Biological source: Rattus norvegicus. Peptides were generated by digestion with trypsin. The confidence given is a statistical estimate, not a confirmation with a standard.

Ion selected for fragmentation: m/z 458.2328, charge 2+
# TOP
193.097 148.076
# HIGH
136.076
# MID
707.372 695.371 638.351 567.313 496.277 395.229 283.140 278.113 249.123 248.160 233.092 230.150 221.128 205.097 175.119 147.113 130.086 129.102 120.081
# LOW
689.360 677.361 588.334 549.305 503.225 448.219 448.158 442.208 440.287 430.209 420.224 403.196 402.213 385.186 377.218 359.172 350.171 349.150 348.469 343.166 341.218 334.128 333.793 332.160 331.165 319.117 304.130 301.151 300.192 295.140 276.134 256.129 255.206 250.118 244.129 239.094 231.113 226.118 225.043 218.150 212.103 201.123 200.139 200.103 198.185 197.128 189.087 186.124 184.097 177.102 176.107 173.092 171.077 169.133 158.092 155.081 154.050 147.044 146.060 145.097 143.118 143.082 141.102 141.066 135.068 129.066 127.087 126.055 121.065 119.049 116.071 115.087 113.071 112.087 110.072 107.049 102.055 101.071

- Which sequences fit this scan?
  [Carbamidomethyl]-YGAATFTK (confidence 0.90)

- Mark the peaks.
  y1 +K at 147.113, y2 +T at 248.160, y3 +F at 395.229, y4 +T at 496.277, y5 +A at 567.313, y6 +A at 638.351, y7 +G at 695.371, b2 +[Carbamidomethyl]-YG at 278.113, b3 +A at 349.150, y1-18 at 129.102, y1-17 at 130.086, y2-18 at 230.150, y3-18 at 377.218, y5-18 at 549.305, y7-18 at 677.361, b5-18 at 503.225, a1 at 193.097, a2 at 250.118, GA-28 internal at 101.071, AA-28 internal at 115.087, GA internal at 129.066, AA internal at 143.082, AT-28 internal at 145.097, AT-18 internal at 155.081, AT internal at 173.092, GAA internal at 200.103, TF-28 internal at 221.128, AAT-18 internal at 226.118, TF-18 internal at 231.113, AAT internal at 244.129, TF internal at 249.123, GAAT internal at 301.151, TFT-18 internal at 332.160, TFT internal at 350.171, imm. F at 120.081, imm. Y at 136.076